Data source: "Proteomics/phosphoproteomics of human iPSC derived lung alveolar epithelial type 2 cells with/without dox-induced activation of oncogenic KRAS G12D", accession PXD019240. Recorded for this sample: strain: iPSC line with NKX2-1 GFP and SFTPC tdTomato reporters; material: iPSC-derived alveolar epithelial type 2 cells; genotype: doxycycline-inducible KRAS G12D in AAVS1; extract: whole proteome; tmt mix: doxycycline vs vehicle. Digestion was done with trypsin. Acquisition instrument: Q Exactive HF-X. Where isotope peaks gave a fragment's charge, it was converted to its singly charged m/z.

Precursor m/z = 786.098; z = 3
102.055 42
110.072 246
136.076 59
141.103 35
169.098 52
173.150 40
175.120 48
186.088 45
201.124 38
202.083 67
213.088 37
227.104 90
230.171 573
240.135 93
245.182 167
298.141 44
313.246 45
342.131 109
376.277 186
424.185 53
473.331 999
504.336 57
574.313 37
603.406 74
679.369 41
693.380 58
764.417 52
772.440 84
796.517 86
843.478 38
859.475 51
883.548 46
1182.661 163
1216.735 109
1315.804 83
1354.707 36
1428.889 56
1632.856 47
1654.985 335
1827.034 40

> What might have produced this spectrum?
* GSLSNAGDPEIVK(+229.16)SPSDPK(+229.16) [0.99]

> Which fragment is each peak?
102.055 -> imm E; 186.088 -> internal NA; 201.124 -> internal SL; 202.083 -> internal SN; 213.088 -> internal DP; 227.104 -> internal PE; 230.171 -> intact tag; 240.135 -> b3-H2O; 342.131 -> internal DPE; 376.277 -> y1; 473.331 -> y2; 772.440 -> y5; 796.517 -> internal PEIVK(+229.16); 859.475 -> y6; 883.548 -> internal PEIVK(+229.16)S; 1216.735 -> y7; 1315.804 -> y8; 1428.889 -> y9; 1654.985 -> y11; 1827.034 -> y13

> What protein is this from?
Nardilysin (NRDC, O43847), residues 93 to 111.